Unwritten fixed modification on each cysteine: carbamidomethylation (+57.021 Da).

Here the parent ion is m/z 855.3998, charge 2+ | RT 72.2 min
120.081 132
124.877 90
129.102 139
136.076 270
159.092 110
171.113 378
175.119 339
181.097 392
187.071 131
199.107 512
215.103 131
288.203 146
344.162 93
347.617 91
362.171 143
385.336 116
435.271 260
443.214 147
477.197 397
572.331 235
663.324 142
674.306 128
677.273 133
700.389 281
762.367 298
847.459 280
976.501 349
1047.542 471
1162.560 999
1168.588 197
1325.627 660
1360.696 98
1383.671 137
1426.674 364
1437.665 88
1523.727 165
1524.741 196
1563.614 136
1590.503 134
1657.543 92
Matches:
#1 GEPTYDAEFQHFLR	very strong, 99%
Modifications: none
Calculated mass: 1708.7845 Da
Error: +0.3 ppm
Intensity explained: 79%
Cleavages seen: 12 of 13
Protein: Cytoplasmic dynein 1 heavy chain 1 (DYNC1H1, Q14204)
Protein's organism: Homo sapiens
Neutral mass: 1708.785 Da
Explained peaks: 120.081 imm. F; 136.076 imm. Y; 171.113 int PT-28; 175.119 y1; 181.097 int PT-18; 187.071 b2; 199.107 int PT; 288.203 y2; 344.162 int PTY-18; 362.171 int PTY; 435.271 y3; 477.197 int PTYD; 572.331 y4; 677.273 int PTYDAE; 700.389 y5; 762.367 y12^2; 847.459 y6; 976.501 y7; 1047.542 y8; 1162.560 y9; 1325.627 y10; 1426.674 y11; 1523.727 y12; 1524.741 y12 13C

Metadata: The sample was obtained from Homo sapiens. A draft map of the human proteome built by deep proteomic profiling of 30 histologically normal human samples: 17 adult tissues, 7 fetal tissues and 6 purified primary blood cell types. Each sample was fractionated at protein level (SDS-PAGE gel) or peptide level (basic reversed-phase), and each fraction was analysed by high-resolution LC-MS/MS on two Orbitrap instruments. Recorded for this sample: clinical group: histologically normal; time: adult; material: ovary; extract: SDS-PAGE gel protein fractionation; method: gel fractionation, LTQ Orbitrap Elite; fraction: 03. Fragmentation was carried out by HCD.